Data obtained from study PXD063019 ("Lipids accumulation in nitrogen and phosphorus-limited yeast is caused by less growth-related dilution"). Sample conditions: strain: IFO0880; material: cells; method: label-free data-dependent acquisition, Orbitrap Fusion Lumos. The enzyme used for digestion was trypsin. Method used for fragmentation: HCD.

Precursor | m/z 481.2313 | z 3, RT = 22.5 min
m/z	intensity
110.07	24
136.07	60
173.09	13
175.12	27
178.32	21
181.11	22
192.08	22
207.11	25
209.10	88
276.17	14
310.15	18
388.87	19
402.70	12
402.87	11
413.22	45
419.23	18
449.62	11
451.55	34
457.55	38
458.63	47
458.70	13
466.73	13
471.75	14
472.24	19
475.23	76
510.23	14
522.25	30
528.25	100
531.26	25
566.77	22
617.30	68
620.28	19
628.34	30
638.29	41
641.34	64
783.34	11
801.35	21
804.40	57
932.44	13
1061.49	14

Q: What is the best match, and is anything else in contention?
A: AHTAEQYLDHTR (99%)

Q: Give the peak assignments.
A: 110.07 H immonium | 136.07 Y immonium | 173.09 int. TA | 175.12 y1 | 181.11 a2 | 207.11 y3^2+ | 209.10 b2 | 276.17 y2 | 310.15 b3 | 402.70 y6^2+ | 413.22 y3 | 457.55 y11^3+ | 466.73 y7^2+ | 475.23 p-H2O^3+ | 510.23 b5 | 522.25 y8-H2O^2+ | 528.25 y4 | 531.26 y8^2+ | 566.77 y9^2+ | 617.30 y10^2+ | 620.28 b6-H2O | 638.29 b6 | 641.34 y5 | 783.34 b7-H2O | 801.35 b7 | 804.40 y6 | 932.44 y7 | 1061.49 y8